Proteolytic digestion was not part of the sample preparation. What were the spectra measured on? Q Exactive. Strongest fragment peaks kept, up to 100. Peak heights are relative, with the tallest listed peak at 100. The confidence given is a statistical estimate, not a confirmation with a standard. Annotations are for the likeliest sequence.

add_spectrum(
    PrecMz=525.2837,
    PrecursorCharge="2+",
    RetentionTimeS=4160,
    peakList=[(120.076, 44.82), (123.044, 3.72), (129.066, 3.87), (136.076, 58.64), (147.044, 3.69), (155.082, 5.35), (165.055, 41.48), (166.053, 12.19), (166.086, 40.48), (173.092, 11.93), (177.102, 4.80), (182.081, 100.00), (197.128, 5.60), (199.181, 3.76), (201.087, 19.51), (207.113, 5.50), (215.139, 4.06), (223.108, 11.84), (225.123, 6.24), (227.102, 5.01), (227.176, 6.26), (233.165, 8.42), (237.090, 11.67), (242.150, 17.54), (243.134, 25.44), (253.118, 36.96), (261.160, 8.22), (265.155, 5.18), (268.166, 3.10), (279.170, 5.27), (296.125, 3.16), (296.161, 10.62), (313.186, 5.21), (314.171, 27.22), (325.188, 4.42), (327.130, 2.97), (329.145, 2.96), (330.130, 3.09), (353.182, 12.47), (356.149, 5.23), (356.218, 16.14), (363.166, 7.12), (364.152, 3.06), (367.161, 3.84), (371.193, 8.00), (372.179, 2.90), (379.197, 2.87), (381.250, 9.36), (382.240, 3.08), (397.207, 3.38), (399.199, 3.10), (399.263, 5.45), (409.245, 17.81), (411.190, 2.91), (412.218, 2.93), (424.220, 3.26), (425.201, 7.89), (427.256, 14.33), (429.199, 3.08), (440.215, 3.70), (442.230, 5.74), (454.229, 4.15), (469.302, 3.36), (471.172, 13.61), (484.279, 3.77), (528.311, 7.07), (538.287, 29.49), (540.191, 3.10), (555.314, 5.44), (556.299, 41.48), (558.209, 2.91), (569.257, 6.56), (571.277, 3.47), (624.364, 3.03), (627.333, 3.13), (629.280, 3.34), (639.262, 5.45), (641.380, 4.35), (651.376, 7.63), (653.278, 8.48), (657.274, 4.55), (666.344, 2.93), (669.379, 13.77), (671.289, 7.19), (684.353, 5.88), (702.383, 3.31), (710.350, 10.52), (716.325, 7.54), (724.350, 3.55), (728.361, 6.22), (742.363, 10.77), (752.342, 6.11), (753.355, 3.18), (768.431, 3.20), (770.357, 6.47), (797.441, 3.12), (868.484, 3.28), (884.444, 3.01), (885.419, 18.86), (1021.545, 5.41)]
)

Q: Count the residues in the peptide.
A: A total of 9 residues.

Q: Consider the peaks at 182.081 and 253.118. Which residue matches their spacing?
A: Spacing 71.037 -> alanine (A), residue mass 71.037.

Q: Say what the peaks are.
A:
- 182.081: y(1) +Y
- 253.118: y(2) +A
- 201.087: b(2) +EA
- 314.171: b(3) +L
- 427.256: b(4) +L
- 556.299: b(5) +E
- 669.379: b(6) +L
- 797.441: b(7) +Q
- 868.484: b(8) +A
- 363.166: y(3)-H2O
- 364.152: y(3)-NH3
- 296.161: b(3)-H2O
- 409.245: b(4)-H2O
- 538.287: b(5)-H2O
- 651.376: b(6)-H2O
- 173.092: a(2)
- 399.263: a(4)
- 313.186: int. LQA
- 353.182: int. ELQ-H2O
- 356.218: int. LLE
- 371.193: int. ELQ
- 442.230: int. ELQA
- 469.302: int. LLEL
- 484.279: int. LELQ
- 136.076: imm. Y

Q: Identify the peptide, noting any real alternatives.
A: EALLELQAY
Probability: 99%
Probably co-isolated: DPNLEFVAM[+15.9949], charge 2, m/z 526.25; its peaks: y(1) 166.053, y(2) 237.090, b(3) 327.130, b(4) 440.215, b(5) 569.257, b(6) 716.325